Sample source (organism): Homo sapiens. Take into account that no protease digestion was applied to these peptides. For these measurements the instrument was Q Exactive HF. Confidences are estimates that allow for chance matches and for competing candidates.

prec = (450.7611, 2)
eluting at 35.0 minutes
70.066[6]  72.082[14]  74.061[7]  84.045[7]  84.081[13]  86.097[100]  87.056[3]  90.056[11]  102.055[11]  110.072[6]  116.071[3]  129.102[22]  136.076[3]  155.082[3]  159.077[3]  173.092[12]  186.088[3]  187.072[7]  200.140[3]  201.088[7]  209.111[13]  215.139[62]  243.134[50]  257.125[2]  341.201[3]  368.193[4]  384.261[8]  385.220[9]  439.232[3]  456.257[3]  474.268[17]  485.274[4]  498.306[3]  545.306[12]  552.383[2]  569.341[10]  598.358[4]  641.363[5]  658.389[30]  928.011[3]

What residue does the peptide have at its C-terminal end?
Alanine (A).

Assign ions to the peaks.
| m/z | ion |
|---|---|
| 90.056 | y1 +A |
| 474.268 | y5 |
| 545.306 | y6 +A |
| 658.389 | y7 +I |
| 243.134 | b2 +LE |
| 257.125 | y3-H2O |
| 641.363 | y7-NH3 |
| 215.139 | a2 |
| 186.088 | int AN |
| 200.140 | int AK |
| 384.261 | int IAKA |
| 385.220 | int AKAN |
| 84.045 | immonium E-H2O |
| 84.081 | immonium K-NH3 |
| 86.097 | immonium L/I |
| 87.056 | immonium N |
| 102.055 | immonium E |

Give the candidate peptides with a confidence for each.
LEIAKANAA - 98%

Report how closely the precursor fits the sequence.
Compared with the calculated m/z (450.7611), the error amounts to 0.0 ppm.

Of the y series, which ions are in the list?
y1, y5, y6 and y7.

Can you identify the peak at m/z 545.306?
The m/z 545.306 peak is y6, meaning the last 6 residues (AKANAA), charge 1+.